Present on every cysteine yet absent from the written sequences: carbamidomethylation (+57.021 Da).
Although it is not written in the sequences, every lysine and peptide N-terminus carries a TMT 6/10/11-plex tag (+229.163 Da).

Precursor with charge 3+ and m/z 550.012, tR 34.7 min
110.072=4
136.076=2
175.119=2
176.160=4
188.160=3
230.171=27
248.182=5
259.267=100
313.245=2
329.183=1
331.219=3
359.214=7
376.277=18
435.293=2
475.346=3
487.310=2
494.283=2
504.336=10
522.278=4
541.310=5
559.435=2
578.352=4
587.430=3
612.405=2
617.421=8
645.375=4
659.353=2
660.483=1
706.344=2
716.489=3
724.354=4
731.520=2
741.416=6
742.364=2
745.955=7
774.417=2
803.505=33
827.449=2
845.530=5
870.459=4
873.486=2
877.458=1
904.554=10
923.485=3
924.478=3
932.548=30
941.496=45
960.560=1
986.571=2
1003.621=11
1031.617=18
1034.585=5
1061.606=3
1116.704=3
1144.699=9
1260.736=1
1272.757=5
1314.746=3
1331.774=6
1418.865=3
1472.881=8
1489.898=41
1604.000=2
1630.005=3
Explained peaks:
376.277,y1
504.336,y2
617.421,y3
716.489,y4
845.530,y5
960.560,y6
1061.606,y7
587.430,b1
803.505,b3
932.548,b4
1031.617,b5
1144.699,b6
1272.757,b7
487.310,y2-17
559.435,a1
660.483,a2
904.554,a4
1003.621,a5
1116.704,a6
230.171,intact tag
Putative IDs:
  KTDEVIQK	99%
PTMs: only the fixed ones | Calculated monoisotopic mass: 1647.0176 Da | Share of listed intensity explained: 39% | Bonds covered: 7 of 7 | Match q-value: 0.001 | Species: Bacillus subtilis | Order taken from the database: none

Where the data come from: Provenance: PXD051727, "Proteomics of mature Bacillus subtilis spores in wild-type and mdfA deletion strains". Organism(s): Bacillus subtilis PY79. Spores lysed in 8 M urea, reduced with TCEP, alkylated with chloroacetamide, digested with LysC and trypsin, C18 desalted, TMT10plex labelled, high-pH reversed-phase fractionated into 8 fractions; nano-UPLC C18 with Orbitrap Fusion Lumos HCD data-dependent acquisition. The sample: strain: PY79; material: mature spores; extract: high pH reversed-phase peptide fraction; fraction: 4. The enzyme used for digestion was trypsin.